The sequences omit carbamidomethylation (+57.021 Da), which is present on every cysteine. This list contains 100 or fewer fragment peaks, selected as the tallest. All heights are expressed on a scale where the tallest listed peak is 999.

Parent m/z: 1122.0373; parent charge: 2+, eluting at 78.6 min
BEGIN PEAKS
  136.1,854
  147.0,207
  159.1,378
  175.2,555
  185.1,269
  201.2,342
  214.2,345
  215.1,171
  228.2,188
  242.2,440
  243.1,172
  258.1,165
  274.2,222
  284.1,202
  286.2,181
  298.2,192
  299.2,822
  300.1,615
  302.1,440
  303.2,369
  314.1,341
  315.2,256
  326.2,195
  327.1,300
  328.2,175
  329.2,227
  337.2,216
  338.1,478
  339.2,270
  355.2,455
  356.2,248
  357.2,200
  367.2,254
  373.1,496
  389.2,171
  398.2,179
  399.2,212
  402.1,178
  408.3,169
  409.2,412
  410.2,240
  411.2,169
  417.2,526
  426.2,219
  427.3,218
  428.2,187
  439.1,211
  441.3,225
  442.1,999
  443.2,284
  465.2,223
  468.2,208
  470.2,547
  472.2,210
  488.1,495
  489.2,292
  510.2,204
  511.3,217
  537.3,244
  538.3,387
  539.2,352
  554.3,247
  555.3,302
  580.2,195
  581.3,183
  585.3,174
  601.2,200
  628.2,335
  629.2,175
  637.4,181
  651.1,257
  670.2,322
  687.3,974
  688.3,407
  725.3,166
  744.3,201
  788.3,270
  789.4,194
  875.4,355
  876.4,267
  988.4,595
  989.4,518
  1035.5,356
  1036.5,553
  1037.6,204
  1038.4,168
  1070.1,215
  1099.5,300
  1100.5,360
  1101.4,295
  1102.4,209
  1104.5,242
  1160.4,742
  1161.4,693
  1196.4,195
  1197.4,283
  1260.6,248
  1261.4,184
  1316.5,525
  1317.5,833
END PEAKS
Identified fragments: [(159.1, "imm W"), (175.2, "y1"), (299.2, "a2"), (327.1, "b2"), (402.1, "y3"), (442.1, "b3"), (443.2, "b3 13C"), (472.2, "y4-17"), (628.2, "b4"), (629.2, "b4 13C"), (687.3, "y6"), (688.3, "y6 13C"), (725.3, "b5-18"), (788.3, "y7"), (875.4, "y8"), (988.4, "y9"), (1160.4, "y11"), (1316.5, "y13")]
Possible identities: {"YYDWDAIGVGDLSTPTSVQR": "firm"}
Backbone bonds with an ion: 11 of 19
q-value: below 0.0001
Protein match: Virion structural protein (SPN3US_0171, G5DER4)
Protein positions: 270-289
Species: Salmonella phage
Residues the ladder does not order: D5-I7, G8-V9, G10-D11, P15-S17, V18-Q19

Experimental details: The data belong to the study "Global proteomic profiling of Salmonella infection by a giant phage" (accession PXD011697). Taxon: Salmonella phage SPN3US. The sample: material: cells; medium: M9CA medium with glucose. Cleaved with trypsin. Spectra were acquired on Orbitrap Fusion Lumos. Fragment m/z values are accurate only to about 0.5.